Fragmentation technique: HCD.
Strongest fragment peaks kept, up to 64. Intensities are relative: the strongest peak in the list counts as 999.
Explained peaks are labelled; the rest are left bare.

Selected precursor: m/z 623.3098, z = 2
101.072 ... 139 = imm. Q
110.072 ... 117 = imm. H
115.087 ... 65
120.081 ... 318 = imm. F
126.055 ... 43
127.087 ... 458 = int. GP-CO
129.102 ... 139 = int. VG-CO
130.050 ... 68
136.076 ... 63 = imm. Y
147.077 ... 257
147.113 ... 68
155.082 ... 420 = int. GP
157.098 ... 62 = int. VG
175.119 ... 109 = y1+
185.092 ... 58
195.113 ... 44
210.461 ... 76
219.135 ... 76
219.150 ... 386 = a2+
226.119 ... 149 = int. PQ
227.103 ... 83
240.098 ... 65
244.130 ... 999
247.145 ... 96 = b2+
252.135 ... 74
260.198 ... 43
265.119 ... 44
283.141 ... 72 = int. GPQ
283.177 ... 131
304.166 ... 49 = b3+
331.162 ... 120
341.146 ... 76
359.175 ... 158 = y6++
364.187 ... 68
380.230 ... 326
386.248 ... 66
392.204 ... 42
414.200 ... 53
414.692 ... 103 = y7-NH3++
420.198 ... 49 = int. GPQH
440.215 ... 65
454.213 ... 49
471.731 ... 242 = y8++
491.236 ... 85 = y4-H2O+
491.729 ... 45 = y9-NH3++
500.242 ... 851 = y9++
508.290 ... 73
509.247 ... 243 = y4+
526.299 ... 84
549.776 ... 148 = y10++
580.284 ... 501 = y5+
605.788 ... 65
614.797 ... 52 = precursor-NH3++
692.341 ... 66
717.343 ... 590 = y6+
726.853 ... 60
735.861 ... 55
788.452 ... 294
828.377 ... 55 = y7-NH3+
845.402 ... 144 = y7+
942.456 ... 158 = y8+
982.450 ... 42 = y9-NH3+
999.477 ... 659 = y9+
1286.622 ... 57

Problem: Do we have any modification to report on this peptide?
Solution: No reportable modification.

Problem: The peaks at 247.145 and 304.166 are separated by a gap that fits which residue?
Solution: The spacing of 57.021 matches glycine (G), whose residue mass is 57.021.

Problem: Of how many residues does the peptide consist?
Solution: Peptide length = 11 residues.

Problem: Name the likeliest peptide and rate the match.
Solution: {"FVGPQHAGNYR": "very strong"}

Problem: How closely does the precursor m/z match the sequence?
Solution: We calculate m/z 623.3098, so the error is 0.0 ppm.

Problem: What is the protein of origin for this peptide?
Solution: Alpha-1B-glycoprotein (A1BG, P04217), residues 459 to 469.

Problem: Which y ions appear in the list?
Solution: y1, y4, y5, y6, y7, y8, y9 and y10.